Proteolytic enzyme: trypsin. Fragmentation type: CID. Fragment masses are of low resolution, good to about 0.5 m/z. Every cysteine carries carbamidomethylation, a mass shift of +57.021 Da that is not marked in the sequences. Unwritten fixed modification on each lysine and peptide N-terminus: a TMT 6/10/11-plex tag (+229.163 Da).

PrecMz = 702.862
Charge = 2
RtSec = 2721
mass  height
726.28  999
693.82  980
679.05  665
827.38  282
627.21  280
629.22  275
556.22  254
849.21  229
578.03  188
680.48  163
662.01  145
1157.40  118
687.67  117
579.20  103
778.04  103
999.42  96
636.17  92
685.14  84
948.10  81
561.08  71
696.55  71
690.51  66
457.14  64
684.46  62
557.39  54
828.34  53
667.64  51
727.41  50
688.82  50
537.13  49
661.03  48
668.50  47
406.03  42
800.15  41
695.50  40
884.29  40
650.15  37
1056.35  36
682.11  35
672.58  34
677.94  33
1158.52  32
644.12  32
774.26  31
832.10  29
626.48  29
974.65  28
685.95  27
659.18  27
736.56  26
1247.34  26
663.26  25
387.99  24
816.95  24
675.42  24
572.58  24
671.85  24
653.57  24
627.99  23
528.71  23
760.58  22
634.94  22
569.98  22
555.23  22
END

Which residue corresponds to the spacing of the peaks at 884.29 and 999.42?
Gap 115.13: aspartate (D), residue mass 115.03.

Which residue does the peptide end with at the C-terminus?
D (aspartate).

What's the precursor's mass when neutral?
1403.709 Da, from (m/z − 1.00728) × 2.

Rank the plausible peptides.
QVVAVTGDGTND
Estimated confidence: high, 99%

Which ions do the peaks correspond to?
y4 at 406.03 | y6 at 578.03 | y7 at 679.05 | y8 at 778.04 | y9 at 849.21 | y10 at 948.10 | b2 at 457.14 | b3 at 556.22 | b4 at 627.21 | b5 at 726.28 | b6 at 827.38 | b7 at 884.29 | b8 at 999.42 | b9 at 1056.35 | b10 at 1157.40 | y4-18 at 387.99 | y6-17 at 561.08 | y7-18 at 661.03 | y7-17 at 662.01 | y9-17 at 832.10 | parent-18^2+ at 693.82 | b3 isotope at 557.39 | b5 isotope at 727.41 | b6 isotope at 828.34 | b10 isotope at 1158.52

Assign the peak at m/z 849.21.
The peak at m/z 849.21 comes from y9, that is, the last 9 residues (AVTGDGTND), charge 1+.